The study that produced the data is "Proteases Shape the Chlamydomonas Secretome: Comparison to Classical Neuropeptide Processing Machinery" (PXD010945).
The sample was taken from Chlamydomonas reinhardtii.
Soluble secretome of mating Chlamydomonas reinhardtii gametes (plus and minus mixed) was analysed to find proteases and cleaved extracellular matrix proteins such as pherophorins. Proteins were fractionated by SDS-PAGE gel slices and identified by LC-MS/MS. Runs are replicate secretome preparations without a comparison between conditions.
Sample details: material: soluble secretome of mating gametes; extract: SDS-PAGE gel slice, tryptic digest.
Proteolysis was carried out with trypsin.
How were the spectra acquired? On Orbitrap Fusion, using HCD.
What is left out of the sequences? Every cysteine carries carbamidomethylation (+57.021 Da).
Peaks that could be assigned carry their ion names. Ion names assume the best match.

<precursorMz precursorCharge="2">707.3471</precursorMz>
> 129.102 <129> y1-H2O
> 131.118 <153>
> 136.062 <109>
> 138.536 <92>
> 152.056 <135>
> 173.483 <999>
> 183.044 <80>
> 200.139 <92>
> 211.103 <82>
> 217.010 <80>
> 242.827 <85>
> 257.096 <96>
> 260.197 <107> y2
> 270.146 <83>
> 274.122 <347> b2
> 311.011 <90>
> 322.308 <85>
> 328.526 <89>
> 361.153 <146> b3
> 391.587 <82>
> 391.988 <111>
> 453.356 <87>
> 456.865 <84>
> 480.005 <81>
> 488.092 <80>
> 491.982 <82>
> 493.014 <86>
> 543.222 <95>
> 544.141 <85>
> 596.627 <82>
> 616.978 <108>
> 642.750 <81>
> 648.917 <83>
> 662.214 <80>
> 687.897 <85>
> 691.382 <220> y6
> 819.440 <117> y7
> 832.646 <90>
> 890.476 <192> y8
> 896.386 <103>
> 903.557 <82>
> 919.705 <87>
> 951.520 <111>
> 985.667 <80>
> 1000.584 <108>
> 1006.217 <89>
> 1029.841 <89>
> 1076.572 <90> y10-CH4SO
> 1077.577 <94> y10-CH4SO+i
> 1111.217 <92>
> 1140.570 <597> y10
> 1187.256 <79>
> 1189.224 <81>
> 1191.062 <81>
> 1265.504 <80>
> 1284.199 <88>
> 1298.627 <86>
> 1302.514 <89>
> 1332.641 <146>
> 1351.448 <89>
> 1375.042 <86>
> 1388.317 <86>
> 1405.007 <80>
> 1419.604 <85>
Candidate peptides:
* ICSYAQGM[+15.9949]NIIK | 0.99
Chemical formula: C60H100N16O19S2 | Calculated monoisotopic mass: 1412.6792 Da | Precursor mass error: +0.3 ppm | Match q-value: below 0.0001 | Observed mass: 1412.680 Da